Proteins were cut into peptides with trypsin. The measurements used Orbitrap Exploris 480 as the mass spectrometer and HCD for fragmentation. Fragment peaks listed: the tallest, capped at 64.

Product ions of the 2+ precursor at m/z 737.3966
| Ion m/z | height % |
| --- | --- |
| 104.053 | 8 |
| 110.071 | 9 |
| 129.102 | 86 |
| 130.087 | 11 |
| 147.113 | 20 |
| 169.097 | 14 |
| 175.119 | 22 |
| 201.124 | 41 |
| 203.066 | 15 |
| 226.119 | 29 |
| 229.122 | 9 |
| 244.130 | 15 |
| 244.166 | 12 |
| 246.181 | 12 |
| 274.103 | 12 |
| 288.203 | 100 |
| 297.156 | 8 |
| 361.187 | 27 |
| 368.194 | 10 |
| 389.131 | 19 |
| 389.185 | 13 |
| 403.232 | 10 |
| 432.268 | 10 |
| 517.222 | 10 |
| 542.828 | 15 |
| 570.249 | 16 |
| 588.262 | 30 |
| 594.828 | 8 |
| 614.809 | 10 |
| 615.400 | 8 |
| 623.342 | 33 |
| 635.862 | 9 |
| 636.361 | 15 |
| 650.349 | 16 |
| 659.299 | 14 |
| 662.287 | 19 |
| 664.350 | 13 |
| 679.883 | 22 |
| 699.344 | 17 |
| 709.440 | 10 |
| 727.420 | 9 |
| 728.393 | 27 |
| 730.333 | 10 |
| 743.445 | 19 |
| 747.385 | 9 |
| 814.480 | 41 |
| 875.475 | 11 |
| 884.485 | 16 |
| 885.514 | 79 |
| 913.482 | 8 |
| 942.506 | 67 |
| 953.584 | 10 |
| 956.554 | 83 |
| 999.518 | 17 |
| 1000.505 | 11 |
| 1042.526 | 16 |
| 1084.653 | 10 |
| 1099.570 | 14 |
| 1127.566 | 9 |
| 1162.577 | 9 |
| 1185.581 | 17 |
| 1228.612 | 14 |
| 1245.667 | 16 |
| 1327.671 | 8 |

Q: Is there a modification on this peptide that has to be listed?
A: No, none.

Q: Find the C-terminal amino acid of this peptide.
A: Residue: lysine (K).

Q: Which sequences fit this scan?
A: DLGGGAKKWEWVK
Certainty: high, 99%
Other candidates: n/a

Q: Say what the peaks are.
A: 147.113 -> y1 | 246.181 -> y2 | 432.268 -> y3 | 747.385 -> y5 | 875.475 -> y6 | 594.828 -> y10²⁺ | 1245.667 -> y11 | 623.342 -> y11²⁺ | 679.883 -> y12²⁺ | 229.122 -> b2 | 727.420 -> b8 | 913.482 -> b9 | 1042.526 -> b10 | 1228.612 -> b11 | 614.809 -> b11²⁺ | 1327.671 -> b12 | 664.350 -> b12²⁺ | 129.102 -> y1-H2O | 130.087 -> y1-NH3 | 201.124 -> a2 | 728.393 -> prec-H2O²⁺
Further peaks fit a co-eluting peptide: SDADKAAAQLVDIR, 2+, precursor 736.89. Ions: 175.119 -> y1 | 203.066 -> b2 | 274.103 -> b3 | 288.203 -> y2 | 389.131 -> b4 | 403.232 -> y3 | 517.222 -> b5 | 588.262 -> b6 | 659.299 -> b7 | 730.333 -> b8 | 743.445 -> y6 | 814.480 -> y7 | 885.514 -> y8 | 956.554 -> y9 | 1084.653 -> y10 | 1185.581 -> b12